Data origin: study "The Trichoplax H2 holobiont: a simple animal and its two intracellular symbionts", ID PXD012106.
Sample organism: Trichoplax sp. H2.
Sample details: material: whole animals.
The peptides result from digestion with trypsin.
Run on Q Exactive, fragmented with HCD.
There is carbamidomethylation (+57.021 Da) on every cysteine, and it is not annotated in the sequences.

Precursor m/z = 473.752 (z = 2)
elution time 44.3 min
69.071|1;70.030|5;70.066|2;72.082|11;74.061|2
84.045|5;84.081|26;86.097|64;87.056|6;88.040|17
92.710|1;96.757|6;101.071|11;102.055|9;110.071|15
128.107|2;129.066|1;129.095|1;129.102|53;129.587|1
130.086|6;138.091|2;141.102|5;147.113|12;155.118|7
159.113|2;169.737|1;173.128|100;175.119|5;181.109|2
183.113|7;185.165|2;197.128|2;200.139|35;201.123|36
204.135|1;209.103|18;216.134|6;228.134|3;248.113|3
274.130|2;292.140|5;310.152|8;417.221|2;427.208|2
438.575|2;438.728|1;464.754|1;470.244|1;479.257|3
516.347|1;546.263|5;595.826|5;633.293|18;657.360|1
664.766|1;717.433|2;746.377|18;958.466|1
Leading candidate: TVISENQR
Assignment confidence: 0.98
PTMs: none | Elemental formula: C38H67N13O15 | Monoisotopic mass: 945.4880 Da | Source protein: Large ribosomal subunit protein uL29 (TRIADDRAFT_35487, B3RP19) | Protein positions: 60-67 | Precursor neutral mass: 945.489 Da
Fragment annotation: 173.128 is a2, 86.097 is imm. L/I, 201.123 is b2, 633.293 is y5, 746.377 is y6, 101.071 is imm. Q, 72.082 is imm. V, 102.055 is imm. E, 183.113 is b2-H2O, 87.056 is imm. N, 84.045 is imm. E-H2O, 175.119 is y1, 546.263 is y4, 417.221 is y3, 74.061 is a1